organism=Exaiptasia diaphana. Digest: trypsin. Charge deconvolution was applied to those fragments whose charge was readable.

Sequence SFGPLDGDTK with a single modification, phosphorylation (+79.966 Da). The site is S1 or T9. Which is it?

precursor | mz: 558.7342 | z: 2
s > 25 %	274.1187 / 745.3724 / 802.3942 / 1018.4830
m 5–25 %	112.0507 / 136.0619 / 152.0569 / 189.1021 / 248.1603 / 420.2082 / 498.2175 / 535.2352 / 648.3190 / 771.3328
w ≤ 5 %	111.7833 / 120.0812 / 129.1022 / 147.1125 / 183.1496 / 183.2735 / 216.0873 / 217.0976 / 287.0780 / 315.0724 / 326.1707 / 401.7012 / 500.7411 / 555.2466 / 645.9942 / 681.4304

The answer is S1, corresponding to S(+79.97)FGPLDGDTK. For y2 at 248.1603, y7 at 745.3724 and y8 at 802.3942, S1 gives a match and placement on T9 gives none.

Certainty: secure
Identified fragments: y1 = 147.1125 | y2 = 248.1603 | y4 = 420.2082 | y5 = 535.2352 | y6 = 648.3190 | y7 = 745.3724 | y8 = 802.3942 | y8²⁺ = 401.7012 | b2 = 315.0724 | y1-H2O = 129.1022 | b2-H3PO4 = 217.0976 | b3-H3PO4 = 274.1187 | b8-H3PO4 = 771.3328 | a2 = 287.0780 | internal PLD = 326.1707 | internal PLDGD = 498.2175 | immonium F = 120.0812